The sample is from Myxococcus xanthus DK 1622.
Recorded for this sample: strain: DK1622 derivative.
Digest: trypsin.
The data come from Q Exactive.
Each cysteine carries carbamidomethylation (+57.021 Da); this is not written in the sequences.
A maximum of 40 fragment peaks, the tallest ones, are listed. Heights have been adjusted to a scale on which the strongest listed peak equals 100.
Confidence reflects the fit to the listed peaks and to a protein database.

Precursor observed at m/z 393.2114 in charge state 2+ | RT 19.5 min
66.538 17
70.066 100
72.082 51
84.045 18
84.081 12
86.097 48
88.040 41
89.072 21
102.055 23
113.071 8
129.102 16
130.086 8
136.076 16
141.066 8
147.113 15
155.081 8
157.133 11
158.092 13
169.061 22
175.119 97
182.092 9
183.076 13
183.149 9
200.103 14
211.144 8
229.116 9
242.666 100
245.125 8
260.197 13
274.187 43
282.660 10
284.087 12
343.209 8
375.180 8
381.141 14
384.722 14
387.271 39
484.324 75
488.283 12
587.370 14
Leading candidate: EGDPLVR 0.99
Calculated monoisotopic mass: 784.4079 Da | Matched intensity: 73% | Bonds covered: 4 of 6 | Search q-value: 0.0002 | Measured neutral mass: 784.408 Da | Residues whose order the peaks leave open: E1-D3
Ions assigned:
y1 +R 175.12
y2 +V 274.19
y3 +L 387.27
y4 +P 484.32
y4²⁺ 242.67
y1-NH3 158.09
b2-H2O 169.06
b3-H2O 284.09
b4-H2O 381.14
a1 102.06
internal PL-CO 183.15
internal PL 211.14
immonium P 70.07
immonium V 72.08
immonium E-H2O 84.05
immonium L/I 86.10
immonium D 88.04